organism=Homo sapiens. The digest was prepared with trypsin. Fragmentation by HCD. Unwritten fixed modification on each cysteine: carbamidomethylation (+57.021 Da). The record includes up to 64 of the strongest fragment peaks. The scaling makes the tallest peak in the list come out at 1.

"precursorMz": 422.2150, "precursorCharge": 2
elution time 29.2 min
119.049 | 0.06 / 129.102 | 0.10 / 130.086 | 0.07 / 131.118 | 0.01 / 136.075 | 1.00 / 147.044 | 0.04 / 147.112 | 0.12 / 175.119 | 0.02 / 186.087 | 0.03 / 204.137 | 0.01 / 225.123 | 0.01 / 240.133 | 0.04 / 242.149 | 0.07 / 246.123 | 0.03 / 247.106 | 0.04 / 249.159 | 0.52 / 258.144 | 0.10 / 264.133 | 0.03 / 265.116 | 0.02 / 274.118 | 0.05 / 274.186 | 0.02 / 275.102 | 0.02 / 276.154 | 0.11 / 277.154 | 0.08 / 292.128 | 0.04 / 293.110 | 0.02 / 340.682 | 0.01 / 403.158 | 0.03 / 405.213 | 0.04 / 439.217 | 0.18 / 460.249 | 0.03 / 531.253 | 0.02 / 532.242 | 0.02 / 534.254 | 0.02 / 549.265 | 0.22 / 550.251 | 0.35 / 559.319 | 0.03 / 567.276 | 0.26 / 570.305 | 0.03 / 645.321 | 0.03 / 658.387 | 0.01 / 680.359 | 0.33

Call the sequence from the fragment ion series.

Neutral mass 842.415 Da (precursor m/z 422.2150, 2+).

Take water plus a proton (19.018) as the start and read the y series from the C-terminus:
y1 147.112: +128.094 = K
y2 276.154: +129.042 = E
y3 439.217: +163.063 = Y
y4 567.276: +128.059 = Q
y5 680.359: +113.083 = L/I
From the end of the y ladder to the whole peptide (MH+): 163.06 = Y

Reading from the N-terminal end, the b series starts at a proton (1.007):
b2 277.154: +276.147 = tentatively L/I + Y, order unknown
b3 405.213: +128.059 = Q
Taking water and the last b ion from MH+ leaves 420.20 = an unresolved gap

Calculated mass 842.417 Da; matched peptide YLQYEK. The masses do not tell L from I, so that choice is not read from the ladders.

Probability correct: 0.99
What each peak is: y1 +K at 147.112, y2 +E at 276.154, y3 +Y at 439.217, y4 +Q at 567.276, y5 +L at 680.359, y5^2 at 340.682, b2 +YL at 277.154, b3 +Q at 405.213, y1-H2O at 129.102, y1-NH3 at 130.086, y2-H2O at 258.144, y4-H2O at 549.265, y4-NH3 at 550.251, a2 at 249.159, int(LQ) at 242.149, int(QY-CO) at 264.133, int(QY) at 292.128, int(LQYE) at 534.254, Y immonium at 136.075